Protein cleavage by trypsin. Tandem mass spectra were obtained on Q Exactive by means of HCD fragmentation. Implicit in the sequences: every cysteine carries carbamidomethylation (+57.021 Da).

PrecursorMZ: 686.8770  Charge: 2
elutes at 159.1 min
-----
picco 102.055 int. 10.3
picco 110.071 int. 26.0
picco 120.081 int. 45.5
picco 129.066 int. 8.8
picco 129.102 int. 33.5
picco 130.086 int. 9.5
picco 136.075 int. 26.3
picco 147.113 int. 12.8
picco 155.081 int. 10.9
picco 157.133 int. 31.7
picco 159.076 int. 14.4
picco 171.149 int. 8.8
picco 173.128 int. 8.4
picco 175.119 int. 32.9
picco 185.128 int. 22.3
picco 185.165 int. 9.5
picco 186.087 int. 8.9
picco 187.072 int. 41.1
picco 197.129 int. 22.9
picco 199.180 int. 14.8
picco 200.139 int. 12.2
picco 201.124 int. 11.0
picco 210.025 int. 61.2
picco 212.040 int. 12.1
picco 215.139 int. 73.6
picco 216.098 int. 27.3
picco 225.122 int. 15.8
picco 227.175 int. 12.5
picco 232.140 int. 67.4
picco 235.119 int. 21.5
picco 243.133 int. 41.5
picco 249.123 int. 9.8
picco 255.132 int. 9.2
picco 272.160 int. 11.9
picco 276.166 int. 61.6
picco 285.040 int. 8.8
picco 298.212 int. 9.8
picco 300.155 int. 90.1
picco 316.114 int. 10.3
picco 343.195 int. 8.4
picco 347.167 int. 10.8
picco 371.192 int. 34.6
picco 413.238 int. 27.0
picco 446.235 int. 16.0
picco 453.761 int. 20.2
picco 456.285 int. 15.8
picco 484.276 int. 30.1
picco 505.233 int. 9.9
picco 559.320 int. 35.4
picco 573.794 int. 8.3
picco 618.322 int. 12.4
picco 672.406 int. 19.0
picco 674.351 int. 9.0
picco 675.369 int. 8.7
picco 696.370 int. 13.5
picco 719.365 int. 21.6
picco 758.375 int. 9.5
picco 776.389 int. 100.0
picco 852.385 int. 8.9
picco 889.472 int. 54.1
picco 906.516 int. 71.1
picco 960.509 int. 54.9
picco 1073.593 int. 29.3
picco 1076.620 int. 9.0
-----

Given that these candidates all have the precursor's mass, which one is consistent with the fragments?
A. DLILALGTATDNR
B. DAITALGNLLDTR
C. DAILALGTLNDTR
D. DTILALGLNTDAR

DAILALGTLNDTR (C).

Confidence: very high
Fragment assignments: 159.076 [a2] | 175.119 [y1] | 187.072 [b2] | 272.160 [a3] | 276.166 [y2] | 298.212 [internal AIL] | 300.155 [b3] | 343.195 [internal ALGT] | 413.238 [b4] | 456.285 [a5] | 484.276 [b5] | 505.233 [y4] | 618.322 [y5] | 719.365 [y6] | 758.375 [y7-H2O] | 776.389 [y7] | 889.472 [y8] | 960.509 [y9] | 1073.593 [y10]